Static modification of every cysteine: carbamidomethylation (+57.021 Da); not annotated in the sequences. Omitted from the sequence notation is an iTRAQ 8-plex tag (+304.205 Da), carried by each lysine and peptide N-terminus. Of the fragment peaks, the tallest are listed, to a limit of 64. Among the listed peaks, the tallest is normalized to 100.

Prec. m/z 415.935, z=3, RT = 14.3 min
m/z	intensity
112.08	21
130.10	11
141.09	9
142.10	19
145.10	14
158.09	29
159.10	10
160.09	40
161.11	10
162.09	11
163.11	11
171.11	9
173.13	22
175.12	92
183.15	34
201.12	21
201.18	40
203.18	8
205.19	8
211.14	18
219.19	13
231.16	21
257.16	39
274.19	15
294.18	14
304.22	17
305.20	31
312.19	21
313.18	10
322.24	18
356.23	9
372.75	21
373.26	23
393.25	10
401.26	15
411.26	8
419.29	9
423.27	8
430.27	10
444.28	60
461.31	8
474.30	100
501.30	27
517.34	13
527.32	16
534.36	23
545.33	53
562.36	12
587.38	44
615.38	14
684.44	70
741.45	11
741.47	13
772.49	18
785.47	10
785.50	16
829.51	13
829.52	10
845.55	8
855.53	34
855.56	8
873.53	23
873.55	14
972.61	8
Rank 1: RTPITVVR (confident, 99%)
Mods: only the fixed ones
Elemental formula: C48[13C]7H100N17[15N]O14
Theoretical neutral mass: 1244.7872 Da
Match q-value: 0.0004
Fragment ions:
112.08	21	R-NH3 immonium
130.10	11	none
141.09	9	none
142.10	19	none
145.10	14	none
158.09	29	y1-NH3
159.10	10	none
160.09	40	none
161.11	10	none
162.09	11	none
163.11	11	none
171.11	9	none
173.13	22	internal-TV-CO
175.12	92	y1
183.15	34	internal-PI-CO
201.12	21	internal-TV
201.18	40	none
203.18	8	none
205.19	8	none
211.14	18	internal-PI
219.19	13	none
231.16	21	b1++
257.16	39	y2-NH3
274.19	15	y2
294.18	14	internal-TPI-H2O
304.22	17	none
305.20	31	none
312.19	21	internal-TPI
313.18	10	none
322.24	18	none
356.23	9	y3-NH3
372.75	21	none
373.26	23	y3
393.25	10	y7++
401.26	15	none
411.26	8	none
419.29	9	none
423.27	8	none
430.27	10	none
444.28	60	none
461.31	8	b1
474.30	100	y4
501.30	27	none
517.34	13	none
527.32	16	none
534.36	23	a2
545.33	53	b2-NH3
562.36	12	b2
587.38	44	y5
615.38	14	none
684.44	70	y6
741.45	11	none
741.47	13	none
772.49	18	b4
785.47	10	none
785.50	16	y7
829.51	13	none
829.52	10	none
845.55	8	none
855.53	34	b5-H2O
855.56	8	none
873.53	23	none
873.55	14	b5
972.61	8	b6

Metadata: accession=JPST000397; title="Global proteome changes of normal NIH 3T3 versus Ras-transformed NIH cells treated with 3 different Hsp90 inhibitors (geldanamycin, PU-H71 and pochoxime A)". Source organism: Mus musculus. The digestion used trypsin. Run on TripleTOF 5600.